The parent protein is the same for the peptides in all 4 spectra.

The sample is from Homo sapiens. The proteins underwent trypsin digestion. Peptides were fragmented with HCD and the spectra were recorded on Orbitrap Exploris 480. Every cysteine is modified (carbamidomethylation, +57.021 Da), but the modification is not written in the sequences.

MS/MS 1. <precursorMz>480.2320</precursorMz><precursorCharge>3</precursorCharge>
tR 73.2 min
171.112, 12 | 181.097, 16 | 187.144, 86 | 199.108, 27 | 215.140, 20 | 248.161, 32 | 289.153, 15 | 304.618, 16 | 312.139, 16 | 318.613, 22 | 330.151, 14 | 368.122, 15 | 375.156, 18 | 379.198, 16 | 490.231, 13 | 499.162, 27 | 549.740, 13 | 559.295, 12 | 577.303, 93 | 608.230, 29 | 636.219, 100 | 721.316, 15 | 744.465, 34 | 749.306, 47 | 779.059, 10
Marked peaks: 248.161 y2, 379.198 y3, 577.303 y5, 289.153 y5++, 368.122 b3, 499.162 b4, 636.219 b5, 318.613 b5++, 749.306 b6, 375.156 b6++, 181.097 y3-H2O++, 559.295 y5-H2O, 608.230 a5, 171.112 PT-CO internal, 199.108 PT internal, 312.139 PTM-H2O internal, 330.151 PTM internal
Leading candidate: DDHMHLIPTMTK
Reliability: near certain

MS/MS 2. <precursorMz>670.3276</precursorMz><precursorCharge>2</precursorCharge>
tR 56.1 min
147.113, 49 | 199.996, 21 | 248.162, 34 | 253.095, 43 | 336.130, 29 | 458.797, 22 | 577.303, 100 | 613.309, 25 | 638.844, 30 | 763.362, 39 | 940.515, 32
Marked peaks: 147.113 y1, 248.162 y2, 577.303 y5, 253.095 b2, 763.362 b6, 336.130 b3-CH4SO
Leading candidate: DHM[+15.9949]HLIPTMTK
Reliability: near certain

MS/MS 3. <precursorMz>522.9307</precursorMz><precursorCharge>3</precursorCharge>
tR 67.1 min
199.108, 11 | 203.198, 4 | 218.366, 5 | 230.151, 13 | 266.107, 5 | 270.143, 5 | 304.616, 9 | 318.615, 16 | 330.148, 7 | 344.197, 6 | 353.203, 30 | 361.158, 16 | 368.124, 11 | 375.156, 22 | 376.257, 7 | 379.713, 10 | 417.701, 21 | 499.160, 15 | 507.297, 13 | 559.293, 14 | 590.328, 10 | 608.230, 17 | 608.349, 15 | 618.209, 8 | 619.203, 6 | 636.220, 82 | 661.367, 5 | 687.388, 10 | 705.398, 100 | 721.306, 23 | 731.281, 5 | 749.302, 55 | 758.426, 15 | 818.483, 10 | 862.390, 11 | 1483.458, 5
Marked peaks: 376.257 y3, 507.297 y4, 608.349 y5, 705.398 y6, 353.203 y6++, 818.483 y7, 368.124 b3, 499.160 b4, 636.220 b5, 318.615 b5++, 749.302 b6, 375.156 b6++, 862.390 b7, 687.388 y6-H2O, 344.197 y6-H2O++, 618.209 b5-H2O, 608.230 a5, 721.306 a6, 199.108 PT internal, 230.151 TK internal, 330.148 PTM internal, 559.293 PTMTK internal
Leading candidate: DDHMHLIPTMTKK
Reliability: near certain

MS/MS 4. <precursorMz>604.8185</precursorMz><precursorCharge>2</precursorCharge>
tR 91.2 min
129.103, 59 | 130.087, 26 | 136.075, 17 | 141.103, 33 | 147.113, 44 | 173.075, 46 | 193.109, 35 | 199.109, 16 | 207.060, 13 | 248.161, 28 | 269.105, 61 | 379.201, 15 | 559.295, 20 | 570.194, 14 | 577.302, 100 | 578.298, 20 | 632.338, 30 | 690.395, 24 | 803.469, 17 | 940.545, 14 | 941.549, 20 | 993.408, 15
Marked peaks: 147.113 y1, 248.161 y2, 379.201 y3, 577.302 y5, 690.395 y6, 803.469 y7, 269.105 b2, 632.338 b5, 129.103 y1-H2O, 130.087 y1-NH3, 559.295 y5-H2O, 199.109 PT internal
Leading candidate: HMHLIPTMTK
Reliability: near certain

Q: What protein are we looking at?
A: Protein FAM136A (FAM136A, Q96C01).

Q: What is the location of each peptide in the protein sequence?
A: DDHMHLIPTMTK (116-127), DDHMHLIPTMTKK (116-128), DHMHLIPTMTK (117-127), HMHLIPTMTK (118-127).

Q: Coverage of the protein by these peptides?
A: Residues covered: 13; residues in the protein: 138; coverage: 9%.